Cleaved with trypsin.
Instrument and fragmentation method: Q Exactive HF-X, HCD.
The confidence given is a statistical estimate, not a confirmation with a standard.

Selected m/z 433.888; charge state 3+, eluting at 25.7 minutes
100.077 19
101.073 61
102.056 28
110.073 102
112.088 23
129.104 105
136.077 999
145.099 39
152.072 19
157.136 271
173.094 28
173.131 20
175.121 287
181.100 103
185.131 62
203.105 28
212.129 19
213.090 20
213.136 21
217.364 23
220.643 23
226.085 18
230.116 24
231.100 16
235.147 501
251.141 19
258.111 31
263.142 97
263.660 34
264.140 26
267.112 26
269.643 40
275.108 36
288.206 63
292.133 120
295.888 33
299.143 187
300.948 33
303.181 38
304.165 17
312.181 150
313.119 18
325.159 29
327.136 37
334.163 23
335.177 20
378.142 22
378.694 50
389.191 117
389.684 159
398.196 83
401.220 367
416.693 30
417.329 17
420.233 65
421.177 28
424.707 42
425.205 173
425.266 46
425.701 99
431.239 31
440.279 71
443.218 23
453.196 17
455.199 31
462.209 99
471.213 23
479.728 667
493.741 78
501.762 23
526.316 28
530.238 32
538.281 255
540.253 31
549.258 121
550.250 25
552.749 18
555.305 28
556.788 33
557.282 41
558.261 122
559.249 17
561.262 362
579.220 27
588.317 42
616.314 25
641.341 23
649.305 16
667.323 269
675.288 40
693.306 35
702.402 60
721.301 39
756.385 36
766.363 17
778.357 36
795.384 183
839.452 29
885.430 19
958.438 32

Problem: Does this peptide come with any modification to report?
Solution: Modifications to report: none.

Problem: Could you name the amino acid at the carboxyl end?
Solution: Arginine, written R.

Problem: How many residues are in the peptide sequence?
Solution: Residue count: 11.

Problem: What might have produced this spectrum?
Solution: AIETESNDKHR, 99%

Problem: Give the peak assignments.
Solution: imm. E 102.06 | imm. H 110.07 | imm. R-NH3 112.09 | a2 157.14 | y1 175.12 | b2 185.13 | y3-NH3^2 212.13 | y3^2 220.64 | y4-NH3^2 269.64 | y2 312.18 | y5^2 335.18 | y6^2 378.69 | y3 440.28 | y7^2 443.22 | y8^2 493.74 | y4-NH3 538.28 | y9-H2O^2 549.26 | y4 555.31 | y9^2 558.26 | y6 756.39 | y7 885.43

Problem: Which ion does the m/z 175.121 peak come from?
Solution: m/z 175.121 is labelled y1, which refers to the last residue (R), charge 1+.